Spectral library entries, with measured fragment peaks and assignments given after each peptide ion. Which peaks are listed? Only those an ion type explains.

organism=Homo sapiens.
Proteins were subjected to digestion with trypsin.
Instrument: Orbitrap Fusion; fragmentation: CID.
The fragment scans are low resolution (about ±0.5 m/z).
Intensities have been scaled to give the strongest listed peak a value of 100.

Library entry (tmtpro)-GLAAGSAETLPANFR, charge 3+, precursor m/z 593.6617
407.90 7 b7-H2O²⁺
481.39 6 b8²⁺
522.91 13 b9-H2O²⁺
531.95 21 b9²⁺
546.43 2 b3
579.49 100 b10-H2O²⁺
581.94 10 y11²⁺
587.71 11 prec-H2O³⁺
604.35 48 y5
605.35 16 y5+i
717.44 6 y6
718.49 2 y6+i
761.58 2 b6
818.53 4 y7
819.50 3 y7+i
947.57 2 y8
Confidence: 0.99

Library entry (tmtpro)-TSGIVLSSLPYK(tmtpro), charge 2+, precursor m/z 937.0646
451.33 23 y1
635.36 11 a4
663.46 19 b4
711.51 100 y3
712.51 11 y3+i
762.47 28 b5
824.57 19 y4
875.60 30 b6
876.78 9 b6+i
893.56 9 y5-H2O
911.53 17 y5
962.71 18 b7
998.60 25 y6
1049.69 24 b8
1111.67 17 y7
1112.73 10 y7+i
1144.74 57 b9-H2O
1145.67 13 b9-H2O+i
1162.77 24 b9
1210.79 13 y8
Confidence: 0.99